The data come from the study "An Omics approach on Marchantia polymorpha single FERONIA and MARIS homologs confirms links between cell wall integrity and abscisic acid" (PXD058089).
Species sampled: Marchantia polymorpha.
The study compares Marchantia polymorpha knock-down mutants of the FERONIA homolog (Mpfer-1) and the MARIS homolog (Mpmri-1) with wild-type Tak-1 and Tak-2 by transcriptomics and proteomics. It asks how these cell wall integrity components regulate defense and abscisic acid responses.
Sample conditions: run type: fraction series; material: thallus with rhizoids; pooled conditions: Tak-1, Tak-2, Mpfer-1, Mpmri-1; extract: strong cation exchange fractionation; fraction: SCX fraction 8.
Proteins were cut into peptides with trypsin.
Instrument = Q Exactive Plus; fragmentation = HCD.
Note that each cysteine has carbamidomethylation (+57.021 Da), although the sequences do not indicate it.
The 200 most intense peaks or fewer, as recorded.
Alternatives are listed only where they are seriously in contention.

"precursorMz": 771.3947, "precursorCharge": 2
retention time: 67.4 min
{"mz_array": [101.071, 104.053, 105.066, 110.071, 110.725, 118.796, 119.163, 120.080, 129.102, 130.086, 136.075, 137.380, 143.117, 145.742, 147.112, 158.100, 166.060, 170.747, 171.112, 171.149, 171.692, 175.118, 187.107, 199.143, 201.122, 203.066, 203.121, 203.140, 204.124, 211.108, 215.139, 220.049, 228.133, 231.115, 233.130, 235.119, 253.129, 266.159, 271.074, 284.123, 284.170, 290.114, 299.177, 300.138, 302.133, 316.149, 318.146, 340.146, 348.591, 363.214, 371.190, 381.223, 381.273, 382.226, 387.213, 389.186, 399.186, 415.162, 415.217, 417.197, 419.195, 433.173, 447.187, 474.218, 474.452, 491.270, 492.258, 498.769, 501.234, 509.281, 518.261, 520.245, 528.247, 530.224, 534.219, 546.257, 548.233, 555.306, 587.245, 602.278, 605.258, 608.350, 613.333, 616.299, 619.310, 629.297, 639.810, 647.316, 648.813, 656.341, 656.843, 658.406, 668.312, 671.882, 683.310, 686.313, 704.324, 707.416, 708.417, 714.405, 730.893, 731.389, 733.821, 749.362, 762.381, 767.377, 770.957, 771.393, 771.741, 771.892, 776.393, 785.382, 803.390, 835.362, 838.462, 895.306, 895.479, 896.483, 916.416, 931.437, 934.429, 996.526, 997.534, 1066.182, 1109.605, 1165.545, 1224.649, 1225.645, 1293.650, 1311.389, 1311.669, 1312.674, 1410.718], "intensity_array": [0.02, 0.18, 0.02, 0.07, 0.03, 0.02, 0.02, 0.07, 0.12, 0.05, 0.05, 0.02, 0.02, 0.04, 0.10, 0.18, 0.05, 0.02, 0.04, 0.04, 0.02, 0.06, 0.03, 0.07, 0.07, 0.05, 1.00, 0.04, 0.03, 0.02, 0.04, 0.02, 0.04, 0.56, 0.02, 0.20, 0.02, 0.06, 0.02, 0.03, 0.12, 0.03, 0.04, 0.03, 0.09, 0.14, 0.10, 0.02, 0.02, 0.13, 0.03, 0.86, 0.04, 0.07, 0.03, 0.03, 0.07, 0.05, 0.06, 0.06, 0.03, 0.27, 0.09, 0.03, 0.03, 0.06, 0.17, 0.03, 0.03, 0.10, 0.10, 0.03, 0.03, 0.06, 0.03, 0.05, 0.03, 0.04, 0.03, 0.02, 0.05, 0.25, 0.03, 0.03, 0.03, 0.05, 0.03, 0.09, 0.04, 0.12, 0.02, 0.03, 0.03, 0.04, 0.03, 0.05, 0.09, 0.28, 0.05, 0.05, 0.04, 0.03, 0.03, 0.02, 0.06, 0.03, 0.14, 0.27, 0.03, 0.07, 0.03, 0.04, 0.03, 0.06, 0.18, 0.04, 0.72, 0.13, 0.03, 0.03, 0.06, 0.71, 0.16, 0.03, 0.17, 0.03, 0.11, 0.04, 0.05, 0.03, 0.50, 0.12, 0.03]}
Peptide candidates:
#1 MVSDLTGMVVQPHK	almost certain
PTMs: none
Formula: C66H112N18O20S2
Calculated monoisotopic mass: 1540.7742 Da
Intensity explained: 79%
Bonds covered: 13 of 13
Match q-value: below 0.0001
Protein match: 2-isopropylmalate synthase (AXG93_1200s1730, A0A176WL07)
Taxon: Marchantia polymorpha
Precursor neutral mass: 1540.775 Da
Order taken from the database: none
Fragment matches:
101.071 imm Q
104.053 imm M
110.071 imm H
129.102 y1-18
130.086 y1-17
147.112 y1
171.149 internal VV-28
187.107 internal VS
199.143 internal VV
203.066 internal SD
203.121 a2
204.124 a2 iso1
215.139 internal LT
228.133 internal VQ
231.115 b2
235.119 internal PH
266.159 y2-18
284.123 internal VSD-18
284.170 y2
290.114 internal TGM
300.138 b3-18
302.133 internal VSD
316.149 internal SDL
318.146 b3
363.214 y3-18
381.223 y3
382.226 y3 iso1
389.186 internal TGMV
415.162 b4-18
415.217 internal VSDL
417.197 internal SDLT
433.173 b4
491.270 y4-18
492.258 y4-17
498.769 y9(2+)
509.281 y4
518.261 a5
528.247 b5-18
546.257 b5
555.306 y10(2+)
608.350 y5
629.297 b6-18
656.341 y12(2+)
656.843 y12(2+) iso1
686.313 b7-18
704.324 b7
707.416 y6
708.417 y6 iso1
762.381 precursor-18(2+)
771.393 precursor(2+)
771.892 precursor(2+) iso1
835.362 b8
838.462 y7
895.479 y8
896.483 y8 iso1
916.416 b9-18
934.429 b9
996.526 y9
997.534 y9 iso1
1109.605 y10
1224.649 y11
1225.645 y11 iso1
1293.650 y12-18
1311.669 y12
1312.674 y12 iso1
1410.718 y13